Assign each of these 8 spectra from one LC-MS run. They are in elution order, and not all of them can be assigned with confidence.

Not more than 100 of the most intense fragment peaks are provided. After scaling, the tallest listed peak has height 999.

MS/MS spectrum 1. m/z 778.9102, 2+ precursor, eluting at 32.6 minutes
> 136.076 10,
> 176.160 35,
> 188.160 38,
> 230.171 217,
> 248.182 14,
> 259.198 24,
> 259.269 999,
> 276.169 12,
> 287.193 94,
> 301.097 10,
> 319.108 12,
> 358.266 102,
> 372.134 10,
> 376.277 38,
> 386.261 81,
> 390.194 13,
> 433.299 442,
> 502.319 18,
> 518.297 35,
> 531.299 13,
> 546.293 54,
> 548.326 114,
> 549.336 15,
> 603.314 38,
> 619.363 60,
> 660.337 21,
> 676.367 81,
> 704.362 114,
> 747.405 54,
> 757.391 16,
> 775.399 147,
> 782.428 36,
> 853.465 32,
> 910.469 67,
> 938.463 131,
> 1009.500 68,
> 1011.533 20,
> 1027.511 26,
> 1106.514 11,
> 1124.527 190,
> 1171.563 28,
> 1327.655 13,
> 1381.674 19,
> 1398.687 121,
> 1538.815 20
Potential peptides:
- (tmt)-GVC(cam)GTAYAN(deam)GK(tmt), very strong, 99%
Monoisotopic mass: 1555.8070 Da | Explained intensity: 63% | Bond coverage: 10 of 10 | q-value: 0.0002
Annotated peaks:
ion	m/z
immonium Y	136.076
whole tag	230.171
a1	259.198
b1	287.193
internal-C(cam)GT-H2O	301.097
internal-C(cam)GT	319.108
a2	358.266
y1	376.277
b2	386.261
y2	433.299
a3	518.297
y3-NH3	531.299
b3	546.293
y3	548.326
b4	603.314
y4	619.363
a5	676.367
b5	704.362
a6	747.405
b6-H2O	757.391
b6	775.399
y5	782.428
y6	853.465
a7	910.469
b7	938.463
b8	1009.500
y8	1011.533
b9-H2O	1106.514
b9	1124.527
y9	1171.563

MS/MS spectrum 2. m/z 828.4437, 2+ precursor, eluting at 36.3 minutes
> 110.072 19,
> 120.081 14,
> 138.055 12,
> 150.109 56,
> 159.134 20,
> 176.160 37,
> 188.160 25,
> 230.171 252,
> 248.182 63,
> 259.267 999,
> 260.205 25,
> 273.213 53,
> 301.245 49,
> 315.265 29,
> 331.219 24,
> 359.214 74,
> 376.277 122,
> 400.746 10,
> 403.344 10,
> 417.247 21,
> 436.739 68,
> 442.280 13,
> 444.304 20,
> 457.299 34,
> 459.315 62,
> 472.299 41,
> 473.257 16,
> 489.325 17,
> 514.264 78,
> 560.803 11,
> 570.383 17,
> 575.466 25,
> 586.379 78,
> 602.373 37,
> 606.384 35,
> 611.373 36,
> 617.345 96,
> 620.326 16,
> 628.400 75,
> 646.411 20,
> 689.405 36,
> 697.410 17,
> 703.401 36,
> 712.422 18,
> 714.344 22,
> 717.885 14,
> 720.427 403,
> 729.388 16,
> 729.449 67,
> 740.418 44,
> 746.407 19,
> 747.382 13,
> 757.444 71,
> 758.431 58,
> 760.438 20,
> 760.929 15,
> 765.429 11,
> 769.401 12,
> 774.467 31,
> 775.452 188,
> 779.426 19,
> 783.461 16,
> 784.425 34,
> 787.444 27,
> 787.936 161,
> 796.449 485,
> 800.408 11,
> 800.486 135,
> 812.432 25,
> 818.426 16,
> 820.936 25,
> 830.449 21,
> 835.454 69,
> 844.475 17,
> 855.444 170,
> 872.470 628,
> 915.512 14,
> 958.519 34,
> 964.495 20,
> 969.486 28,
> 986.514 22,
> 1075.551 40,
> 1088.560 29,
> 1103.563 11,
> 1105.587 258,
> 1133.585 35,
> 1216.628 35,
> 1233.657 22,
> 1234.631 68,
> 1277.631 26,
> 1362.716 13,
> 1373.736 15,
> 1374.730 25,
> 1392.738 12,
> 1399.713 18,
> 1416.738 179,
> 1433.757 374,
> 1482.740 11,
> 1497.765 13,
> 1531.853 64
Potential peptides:
- (tmt)-ELREN(deam)NFM(ox)K(tmt), very strong, 98%
Monoisotopic mass: 1654.8754 Da | Explained intensity: 47% | Bond coverage: 8 of 8 | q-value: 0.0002
Annotated peaks:
ion	m/z
immonium F	120.081
whole tag	230.171
a1	331.219
b1	359.214
y1	376.277
b5²⁺	436.739
a2	444.304
y2-CH4SO	459.315
b2	472.299
internal-LREN(deam)	514.264
y3-CH4SO	606.384
b3-NH3	611.373
b3	628.400
y4-CH4SO	720.427
a4	729.449
b4-NH3	740.418
b4	757.444
y4	784.425
precursor-CH4SO²⁺	796.449
y5-CH4SO	835.454
a5	844.475
b5-NH3	855.444
b5	872.470
a6	958.519
y6-CH4SO	964.495
b6-NH3	969.486
b6	986.514
a7	1105.587
b7	1133.585
b8-CH4SO	1216.628

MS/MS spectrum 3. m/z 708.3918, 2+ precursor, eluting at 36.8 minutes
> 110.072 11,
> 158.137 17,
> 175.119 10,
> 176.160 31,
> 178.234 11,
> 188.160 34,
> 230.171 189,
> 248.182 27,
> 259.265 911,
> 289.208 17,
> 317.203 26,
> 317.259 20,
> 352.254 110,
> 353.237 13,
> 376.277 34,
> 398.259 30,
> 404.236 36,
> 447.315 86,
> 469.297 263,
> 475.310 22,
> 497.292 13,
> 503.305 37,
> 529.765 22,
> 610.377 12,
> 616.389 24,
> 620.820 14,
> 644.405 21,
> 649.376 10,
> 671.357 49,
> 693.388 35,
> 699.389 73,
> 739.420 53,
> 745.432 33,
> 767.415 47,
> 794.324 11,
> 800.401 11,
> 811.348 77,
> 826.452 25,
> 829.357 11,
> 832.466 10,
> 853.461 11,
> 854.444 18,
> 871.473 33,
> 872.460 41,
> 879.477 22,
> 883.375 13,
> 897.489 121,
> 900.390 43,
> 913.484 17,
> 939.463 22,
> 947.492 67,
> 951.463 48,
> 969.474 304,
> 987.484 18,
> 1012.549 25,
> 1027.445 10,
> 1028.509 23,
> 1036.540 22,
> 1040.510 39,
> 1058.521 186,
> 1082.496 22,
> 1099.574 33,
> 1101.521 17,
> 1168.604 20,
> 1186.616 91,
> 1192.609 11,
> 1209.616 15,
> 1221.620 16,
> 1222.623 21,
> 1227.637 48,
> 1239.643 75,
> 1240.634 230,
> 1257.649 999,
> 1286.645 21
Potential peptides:
- (tmt)-SSVLESDAK(tmt) and a sodium ion in place of a proton (+21.982 Da), position not fixed by the fragments, strong, 90%
Annotated peaks:
ion	m/z
whole tag	230.171
a1	289.208
b1	317.203
y1	376.277
b2	404.236
y2	447.315
a3	475.310
b3	503.305
b4	616.389
y4	671.357
precursor-H2O²⁺	699.389
b5	745.432
y5	800.401
b6	832.466
y6	913.484
b7-H2O	951.463
b7	969.474
y7	1012.549
b8	1040.510

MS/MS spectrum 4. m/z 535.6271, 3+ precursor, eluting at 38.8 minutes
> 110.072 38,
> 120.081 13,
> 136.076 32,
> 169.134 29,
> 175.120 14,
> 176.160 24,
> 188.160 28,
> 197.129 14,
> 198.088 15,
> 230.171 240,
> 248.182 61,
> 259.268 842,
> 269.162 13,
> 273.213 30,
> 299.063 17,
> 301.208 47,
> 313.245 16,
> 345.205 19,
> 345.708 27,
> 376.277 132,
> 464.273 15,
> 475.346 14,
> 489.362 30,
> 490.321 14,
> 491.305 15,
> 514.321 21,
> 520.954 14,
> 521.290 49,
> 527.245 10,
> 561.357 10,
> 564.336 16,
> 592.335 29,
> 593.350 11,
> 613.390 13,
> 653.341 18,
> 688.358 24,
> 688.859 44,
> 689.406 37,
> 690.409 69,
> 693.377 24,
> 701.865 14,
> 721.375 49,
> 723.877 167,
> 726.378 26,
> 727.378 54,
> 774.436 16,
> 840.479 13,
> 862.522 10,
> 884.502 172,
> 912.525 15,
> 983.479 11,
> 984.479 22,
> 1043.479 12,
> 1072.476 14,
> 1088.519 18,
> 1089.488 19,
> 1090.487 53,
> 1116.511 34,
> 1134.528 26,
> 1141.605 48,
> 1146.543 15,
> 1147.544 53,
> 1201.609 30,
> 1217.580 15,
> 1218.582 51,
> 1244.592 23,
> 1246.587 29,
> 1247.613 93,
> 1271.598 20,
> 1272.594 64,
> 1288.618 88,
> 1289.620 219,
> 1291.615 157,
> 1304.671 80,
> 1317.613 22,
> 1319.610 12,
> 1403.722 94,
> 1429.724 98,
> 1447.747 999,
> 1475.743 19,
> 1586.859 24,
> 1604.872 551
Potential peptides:
- (tmt)-AYGAEGTTNLK(tmt), carrying a sodium ion in place of a proton (+21.982 Da) at an undetermined site, weak, 40%
Annotated peaks:
ion	m/z
immonium Y	136.076
whole tag	230.171
a1	273.213
b1	301.208
y1	376.277
b2	464.273
y2	489.362
b3	521.290
a4	564.336
b4	592.335
y6	862.522
a9	1088.519
b9	1116.511
y9	1141.605
y10	1304.671
precursor	1604.872

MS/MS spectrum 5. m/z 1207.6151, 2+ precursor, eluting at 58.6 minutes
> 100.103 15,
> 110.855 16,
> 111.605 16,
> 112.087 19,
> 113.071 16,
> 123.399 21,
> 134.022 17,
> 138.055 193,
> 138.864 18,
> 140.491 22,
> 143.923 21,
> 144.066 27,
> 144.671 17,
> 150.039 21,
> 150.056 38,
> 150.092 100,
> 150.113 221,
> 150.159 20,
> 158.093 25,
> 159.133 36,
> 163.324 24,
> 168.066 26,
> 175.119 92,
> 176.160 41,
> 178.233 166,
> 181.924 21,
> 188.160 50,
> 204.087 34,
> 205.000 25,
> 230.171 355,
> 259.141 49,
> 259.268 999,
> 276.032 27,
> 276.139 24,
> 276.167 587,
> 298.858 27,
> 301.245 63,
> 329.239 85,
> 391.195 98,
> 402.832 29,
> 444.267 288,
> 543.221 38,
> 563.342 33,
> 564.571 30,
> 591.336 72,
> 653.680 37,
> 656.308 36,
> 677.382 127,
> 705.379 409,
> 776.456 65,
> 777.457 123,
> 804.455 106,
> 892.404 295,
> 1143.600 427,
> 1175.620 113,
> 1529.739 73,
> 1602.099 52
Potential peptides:
- (tmt)-VDFNVPM(ox)K(tmt)DGEVTDDTR at M+2, very strong, 99%
Monoisotopic mass: 2411.2044 Da | Explained intensity: 48% | Bond coverage: 9 of 16 | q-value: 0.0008
Annotated peaks:
ion	m/z
immonium R-NH3	112.087
y1-NH3	158.093
y1	175.119
whole tag	230.171
y2-NH3	259.141
y2	276.167
a1	301.245
b1	329.239
y3	391.195
b2	444.267
a3	563.342
b3	591.336
a4	677.382
b4	705.379
a5	776.456
a5 iso1	777.457
b5	804.455
y8	892.404

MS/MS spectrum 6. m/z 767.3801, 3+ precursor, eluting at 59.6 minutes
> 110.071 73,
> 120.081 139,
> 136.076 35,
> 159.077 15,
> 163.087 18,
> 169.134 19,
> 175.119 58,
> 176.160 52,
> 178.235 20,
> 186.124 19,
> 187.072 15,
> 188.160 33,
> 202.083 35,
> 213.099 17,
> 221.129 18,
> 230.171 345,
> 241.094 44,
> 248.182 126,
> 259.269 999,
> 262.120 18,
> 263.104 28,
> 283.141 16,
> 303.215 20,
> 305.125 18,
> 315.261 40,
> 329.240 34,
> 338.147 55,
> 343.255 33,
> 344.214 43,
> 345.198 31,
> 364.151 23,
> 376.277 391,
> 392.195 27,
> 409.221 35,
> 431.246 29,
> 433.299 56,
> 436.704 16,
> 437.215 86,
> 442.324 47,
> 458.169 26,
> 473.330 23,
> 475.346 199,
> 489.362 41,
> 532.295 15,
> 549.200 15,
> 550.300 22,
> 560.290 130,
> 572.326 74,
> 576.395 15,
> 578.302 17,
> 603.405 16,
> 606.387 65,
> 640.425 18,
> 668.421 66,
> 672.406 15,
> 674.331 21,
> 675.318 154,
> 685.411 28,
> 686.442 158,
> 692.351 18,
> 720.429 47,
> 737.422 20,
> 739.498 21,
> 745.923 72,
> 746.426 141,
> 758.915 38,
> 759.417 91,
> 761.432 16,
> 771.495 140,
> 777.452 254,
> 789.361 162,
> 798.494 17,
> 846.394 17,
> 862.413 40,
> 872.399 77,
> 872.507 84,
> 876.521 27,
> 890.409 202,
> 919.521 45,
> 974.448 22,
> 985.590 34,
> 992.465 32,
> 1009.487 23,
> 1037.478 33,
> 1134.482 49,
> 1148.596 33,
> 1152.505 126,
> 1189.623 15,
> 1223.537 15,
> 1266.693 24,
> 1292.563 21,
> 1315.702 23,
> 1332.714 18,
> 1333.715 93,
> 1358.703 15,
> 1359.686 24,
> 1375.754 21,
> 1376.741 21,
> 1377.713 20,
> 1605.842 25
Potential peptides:
- (tmt)-NSEN(deam)NTFDASNVGNMVK(tmt), moderate, 70%
- (tmt)-NSENN(deam)TFDASNVGNMVK(tmt), very weak, 25%
The site of the modification is ambiguous.
Annotated peaks (top candidate):
ion	m/z
immonium F	120.081
whole tag	230.171
b1	344.214
internal-TFD	364.151
y1	376.277
b2	431.246
y2	475.346
a3	532.295
b3	560.290
y3	606.387
b4	675.318
y4	720.429
y5	777.452
b5	789.361
y14-NH3²⁺	862.413
b6-H2O	872.399
y6	876.521
b6	890.409
a7	1009.487
b7	1037.478
b8	1152.505
b9	1223.537
b10-H2O	1292.563

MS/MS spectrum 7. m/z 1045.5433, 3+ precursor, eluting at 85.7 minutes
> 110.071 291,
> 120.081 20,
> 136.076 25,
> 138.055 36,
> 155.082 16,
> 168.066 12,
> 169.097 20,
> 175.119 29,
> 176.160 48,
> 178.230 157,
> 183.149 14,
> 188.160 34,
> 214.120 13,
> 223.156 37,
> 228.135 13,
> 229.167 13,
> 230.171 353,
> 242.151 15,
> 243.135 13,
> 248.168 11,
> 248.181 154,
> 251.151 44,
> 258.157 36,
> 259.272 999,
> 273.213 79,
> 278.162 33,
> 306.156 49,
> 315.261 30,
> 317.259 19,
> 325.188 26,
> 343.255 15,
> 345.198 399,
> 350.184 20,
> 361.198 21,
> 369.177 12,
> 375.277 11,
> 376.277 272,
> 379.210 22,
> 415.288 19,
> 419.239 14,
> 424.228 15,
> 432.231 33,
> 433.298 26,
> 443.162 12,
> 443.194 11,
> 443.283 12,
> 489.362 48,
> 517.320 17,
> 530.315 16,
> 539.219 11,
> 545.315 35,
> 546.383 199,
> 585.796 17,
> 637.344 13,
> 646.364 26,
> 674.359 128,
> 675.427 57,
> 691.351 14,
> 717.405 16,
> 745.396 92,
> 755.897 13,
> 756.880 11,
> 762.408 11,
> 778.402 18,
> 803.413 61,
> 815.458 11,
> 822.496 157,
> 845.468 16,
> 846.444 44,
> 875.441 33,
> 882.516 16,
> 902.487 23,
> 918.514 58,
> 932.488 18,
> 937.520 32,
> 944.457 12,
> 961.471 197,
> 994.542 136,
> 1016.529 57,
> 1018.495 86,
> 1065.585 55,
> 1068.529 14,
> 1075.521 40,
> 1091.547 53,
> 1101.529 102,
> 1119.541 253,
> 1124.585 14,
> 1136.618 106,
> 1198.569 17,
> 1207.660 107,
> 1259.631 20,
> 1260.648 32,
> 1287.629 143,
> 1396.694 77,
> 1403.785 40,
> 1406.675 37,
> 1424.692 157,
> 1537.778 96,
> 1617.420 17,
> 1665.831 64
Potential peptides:
- (tmt)-N(deam)SIEATDGTPAHLQM(ox)LAAAGDFEGLK(tmt) at M+2, strong, 90%
Monoisotopic mass: 3131.5851 Da | Explained intensity: 62% | Bond coverage: 23 of 25
Annotated peaks:
ion	m/z
immonium H	110.071
immonium F	120.081
internal-PA	169.097
internal-AAA	214.120
internal-HL-CO	223.156
whole tag	230.171
internal-LQ	242.151
internal-IE	243.135
internal-HL	251.151
internal-PAH	306.156
b1	345.198
y1	376.277
internal-HLQ	379.210
internal-PAHL	419.239
b2	432.231
y2	489.362
a3	517.320
b3	545.315
y3	546.383
a4	646.364
b4	674.359
y4	675.427
a5	717.405
b5	745.396
y5	822.496
b6	846.444
y6	937.520
b7	961.471
y7	994.542
b8	1018.495
y8	1065.585
a9	1091.547
b9-H2O	1101.529
b9	1119.541
y9	1136.618
y10	1207.660
a11	1259.631
b11	1287.629
a12	1396.694
y12-CH4SO	1403.785
b12-H2O	1406.675
b12	1424.692
b13	1537.778
b14	1665.831

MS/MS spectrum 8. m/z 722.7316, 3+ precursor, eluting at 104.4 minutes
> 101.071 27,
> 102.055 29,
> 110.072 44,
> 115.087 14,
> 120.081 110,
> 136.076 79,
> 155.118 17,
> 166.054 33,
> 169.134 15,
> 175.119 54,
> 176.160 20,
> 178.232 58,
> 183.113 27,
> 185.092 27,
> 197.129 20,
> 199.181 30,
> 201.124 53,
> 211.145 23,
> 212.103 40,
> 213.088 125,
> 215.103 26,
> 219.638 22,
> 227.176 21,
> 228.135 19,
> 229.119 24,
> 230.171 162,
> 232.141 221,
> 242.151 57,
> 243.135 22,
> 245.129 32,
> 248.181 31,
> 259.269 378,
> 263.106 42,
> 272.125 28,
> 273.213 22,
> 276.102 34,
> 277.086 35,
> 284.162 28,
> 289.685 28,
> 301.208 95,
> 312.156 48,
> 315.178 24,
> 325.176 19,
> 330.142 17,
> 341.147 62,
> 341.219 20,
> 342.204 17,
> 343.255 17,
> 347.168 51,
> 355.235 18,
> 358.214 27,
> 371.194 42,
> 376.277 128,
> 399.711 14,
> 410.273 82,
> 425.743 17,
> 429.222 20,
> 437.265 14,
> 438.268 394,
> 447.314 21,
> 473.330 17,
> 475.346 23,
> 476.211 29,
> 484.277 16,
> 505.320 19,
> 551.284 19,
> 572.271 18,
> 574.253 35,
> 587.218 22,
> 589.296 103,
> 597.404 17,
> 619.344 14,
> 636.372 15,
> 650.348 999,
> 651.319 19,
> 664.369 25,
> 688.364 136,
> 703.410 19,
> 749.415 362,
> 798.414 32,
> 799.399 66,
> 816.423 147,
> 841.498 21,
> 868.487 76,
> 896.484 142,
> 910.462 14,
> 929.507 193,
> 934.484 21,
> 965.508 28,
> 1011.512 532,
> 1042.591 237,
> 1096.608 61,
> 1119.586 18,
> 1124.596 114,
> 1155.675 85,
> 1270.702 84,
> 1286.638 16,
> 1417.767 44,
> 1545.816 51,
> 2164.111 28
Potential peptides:
- (tmt)-AHPDVFN(deam)ILLQVLEDGR, very strong, 99%
Monoisotopic mass: 2165.1684 Da | Explained intensity: 75% | Bond coverage: 15 of 16 | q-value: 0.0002
Annotated peaks:
ion	m/z
immonium Q	101.071
immonium E	102.055
immonium H	110.072
immonium F	120.081
y1	175.119
internal-PD-CO	185.092
internal-IL-CO	199.181
internal-N(deam)I-CO	201.124
internal-PD	213.088
internal-DV	215.103
b2²⁺	219.638
internal-IL	227.176
internal-QV	228.135
internal-N(deam)I	229.119
whole tag	230.171
y2	232.141
internal-LQ	242.151
internal-LE	243.135
a1	273.213
b1	301.208
internal-PDV	312.156
y3-NH3	330.142
internal-LQV	341.219
internal-N(deam)IL	342.204
y3	347.168
internal-LLQ	355.235
y7-H2O²⁺	399.711
a2	410.273
b2	438.268
y4	476.211
y5-NH3	572.271
internal-PDVFN(deam)	574.253
y5	589.296
b9²⁺	619.344
b4	650.348
y6	688.364
b5	749.415
y7-H2O	798.414
y7-NH3	799.399
y7	816.423
a6	868.487
b6	896.484
y8	929.507
b7	1011.512
y9	1042.591
a8	1096.608
b8	1124.596
y10	1155.675
y11	1270.702
y12	1417.767

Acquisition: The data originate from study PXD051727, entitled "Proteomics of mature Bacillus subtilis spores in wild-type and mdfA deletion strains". Sample species: Bacillus subtilis PY79. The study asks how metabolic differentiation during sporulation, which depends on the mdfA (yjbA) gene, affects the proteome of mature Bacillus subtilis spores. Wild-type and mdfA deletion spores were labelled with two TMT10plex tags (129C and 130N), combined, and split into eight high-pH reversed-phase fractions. Experimental condition: strain: PY79; material: mature spores; extract: high pH reversed-phase peptide fraction; fraction: 3. Digestion protease: trypsin. Measurements were performed with Orbitrap Fusion as the instrument.